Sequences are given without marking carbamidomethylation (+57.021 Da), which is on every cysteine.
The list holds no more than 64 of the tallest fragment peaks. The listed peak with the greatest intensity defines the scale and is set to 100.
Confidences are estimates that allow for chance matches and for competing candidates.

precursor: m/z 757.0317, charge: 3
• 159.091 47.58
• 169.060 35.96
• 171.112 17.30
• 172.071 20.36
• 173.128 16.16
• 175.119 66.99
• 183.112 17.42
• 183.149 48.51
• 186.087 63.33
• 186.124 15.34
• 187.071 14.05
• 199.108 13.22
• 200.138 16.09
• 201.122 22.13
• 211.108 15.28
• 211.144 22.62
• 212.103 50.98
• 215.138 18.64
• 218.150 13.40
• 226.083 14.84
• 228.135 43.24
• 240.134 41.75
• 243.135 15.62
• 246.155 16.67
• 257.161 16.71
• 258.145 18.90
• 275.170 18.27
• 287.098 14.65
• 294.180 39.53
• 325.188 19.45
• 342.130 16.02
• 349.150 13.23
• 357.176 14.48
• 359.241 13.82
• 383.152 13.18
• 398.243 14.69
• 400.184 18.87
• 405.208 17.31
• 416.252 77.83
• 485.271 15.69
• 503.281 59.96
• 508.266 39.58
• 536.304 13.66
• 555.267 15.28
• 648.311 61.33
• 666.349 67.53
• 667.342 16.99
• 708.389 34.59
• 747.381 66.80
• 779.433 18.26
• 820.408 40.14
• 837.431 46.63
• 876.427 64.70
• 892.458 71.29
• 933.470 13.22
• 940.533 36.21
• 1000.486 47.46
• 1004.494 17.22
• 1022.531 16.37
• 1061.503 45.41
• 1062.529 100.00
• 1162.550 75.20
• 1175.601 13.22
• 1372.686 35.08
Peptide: GQYFSNVTPITGQQ(deam)VCEIAR
Confidence in the match: highly likely, 95%
Chemical formula: C98H153N27O33S
Theoretical neutral mass: 2268.0845 Da
Bond coverage: 11 of 19
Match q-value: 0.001
Protein: Aldehyde dehydrogenase (SAMN04488557_0394, A0A1I7MV16)
Position in protein: 33-52
Residues the ladder does not order: G1-Q2, F4-T8, P9-I10, G12-Q13, C16-E17
Annotated peaks: 1162.550: y10 | 175.119: y1 | 747.381: y6 | 876.427: y7 | 186.087: b2 | 648.311: y5 | 1061.503: y9 | 169.060: b2-17 | 1372.686: y12 | 246.155: y2 | 357.176: int. QQ(deam)V | 359.241: y3 | 349.150: b3

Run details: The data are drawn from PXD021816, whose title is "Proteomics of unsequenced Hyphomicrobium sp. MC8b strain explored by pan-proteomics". Sampled organism(s): Hyphomicrobium sp. MC8b. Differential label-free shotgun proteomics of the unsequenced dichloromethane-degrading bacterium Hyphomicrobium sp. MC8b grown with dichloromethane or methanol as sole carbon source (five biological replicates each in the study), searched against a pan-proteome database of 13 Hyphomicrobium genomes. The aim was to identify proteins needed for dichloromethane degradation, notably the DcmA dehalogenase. Protein digestion was performed with trypsin. These spectra were measured on Q Exactive HF.